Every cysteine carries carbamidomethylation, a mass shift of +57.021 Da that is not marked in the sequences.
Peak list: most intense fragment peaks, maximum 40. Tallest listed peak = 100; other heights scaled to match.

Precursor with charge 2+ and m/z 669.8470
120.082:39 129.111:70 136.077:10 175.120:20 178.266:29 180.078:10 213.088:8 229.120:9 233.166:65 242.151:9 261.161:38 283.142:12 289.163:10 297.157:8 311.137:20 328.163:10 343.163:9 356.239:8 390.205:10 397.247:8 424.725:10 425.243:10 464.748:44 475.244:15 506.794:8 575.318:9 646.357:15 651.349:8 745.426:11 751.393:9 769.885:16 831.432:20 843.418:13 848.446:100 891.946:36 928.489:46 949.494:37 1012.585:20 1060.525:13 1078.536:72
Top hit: FLETPYLWGGR
Conf.: almost certain
Modifications: none
Molecular formula: C65H91N15O16
Error: +2.0 ppm
Share of listed intensity explained: 49%
Cleavages seen: 7 of 10
Organism: Rhizobium etli
Precursor neutral mass: 1337.679 Da
Order not fixed by the main ion series: F1-L2, Y6-L7
Marked peaks: 848.446 is y7 | 1078.536 is y9 | 233.166 is a2 | 120.082 is F immonium | 261.161 is b2 | 949.494 is y8 | 175.120 is y1 | 475.244 is y4 | 1060.525 is y9-H2O | 390.205 is b3 | 289.163 is y3 | 424.725 is y7++ | 136.077 is Y immonium | 751.393 is y6

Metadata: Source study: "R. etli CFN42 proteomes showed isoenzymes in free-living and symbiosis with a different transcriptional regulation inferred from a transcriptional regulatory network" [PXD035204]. Sample species: Rhizobium etli CFN 42. Conditions of this sample: strain: CFN42; material: bacteroids from root nodules; setting: symbiosis with Phaseolus vulgaris; time: 18 days post-inoculation. Protein digestion was performed with trypsin. Acquired on LTQ with HCD.